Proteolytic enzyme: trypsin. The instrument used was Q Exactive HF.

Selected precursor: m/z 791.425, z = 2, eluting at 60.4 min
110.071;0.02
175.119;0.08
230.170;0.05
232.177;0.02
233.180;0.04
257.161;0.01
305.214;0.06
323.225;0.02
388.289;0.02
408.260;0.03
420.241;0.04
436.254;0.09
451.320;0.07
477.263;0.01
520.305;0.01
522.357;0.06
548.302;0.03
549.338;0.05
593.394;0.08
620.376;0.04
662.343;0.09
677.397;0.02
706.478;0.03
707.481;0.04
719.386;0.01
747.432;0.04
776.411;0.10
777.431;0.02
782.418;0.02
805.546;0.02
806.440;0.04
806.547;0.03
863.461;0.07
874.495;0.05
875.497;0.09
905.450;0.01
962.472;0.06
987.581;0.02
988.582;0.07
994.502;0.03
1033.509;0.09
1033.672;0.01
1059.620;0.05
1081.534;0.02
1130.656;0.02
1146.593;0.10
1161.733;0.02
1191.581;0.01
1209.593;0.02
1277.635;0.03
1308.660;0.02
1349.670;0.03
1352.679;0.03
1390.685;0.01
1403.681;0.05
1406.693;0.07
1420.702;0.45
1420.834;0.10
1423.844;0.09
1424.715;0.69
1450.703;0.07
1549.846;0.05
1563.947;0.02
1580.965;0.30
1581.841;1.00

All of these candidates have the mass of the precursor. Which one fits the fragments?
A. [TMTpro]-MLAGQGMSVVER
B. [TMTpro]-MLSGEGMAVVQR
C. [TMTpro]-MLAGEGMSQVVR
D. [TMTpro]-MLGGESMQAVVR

The answer is C, [TMTpro]-MLAGEGMSQVVR. Matching the b and y ions to the spectrum gives 9 for A, 6 for B, 17 for C and 7 for D.

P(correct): 0.99
Annotated peaks: y1+ (175.119) | y2-NH3+ (257.161) | tag ion (305.214) | a1+ (408.260) | b1+ (436.254) | b2+ (549.338) | b3+ (620.376) | b4+ (677.397) | y6+ (719.386) | y7+ (776.411) | precursor-H2O++ (782.418) | b5+ (806.440) | b6+ (863.461) | y8+ (905.450) | y9+ (962.472) | b7+ (994.502) | y10+ (1033.509) | b8+ (1081.534) | y11+ (1146.593) | b9-H2O+ (1191.581) | b9+ (1209.593) | b10+ (1308.660) | precursor+ (1581.841)